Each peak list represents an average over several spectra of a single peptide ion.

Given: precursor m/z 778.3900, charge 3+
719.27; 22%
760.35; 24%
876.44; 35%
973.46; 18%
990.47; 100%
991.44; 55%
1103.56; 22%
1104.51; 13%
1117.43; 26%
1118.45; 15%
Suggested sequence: ASM[Oxidation]GQDLSPVDLINVQQFAQR (good)
Chemical formula: C99H161N29O34S
Calculated monoisotopic mass: 2332.1481 Da
Share of listed intensity explained: 100%
Stretches of unproven order: A1-L7, S8-D11, V15-R21
Fragment ions: y8 at 990.47; y8 M+1 at 991.44; y7 at 876.44; b11 at 1117.43; y6-NH3 at 760.35; y9 at 1103.56; b7 at 719.27; y8-NH3 at 973.46; b11 M+1 at 1118.45; y9 M+1 at 1104.51

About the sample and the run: Material from Zea mays was analysed. The data were collected using HCD fragmentation. Fragments were measured at unit resolution, so match them within 0.5 m/z.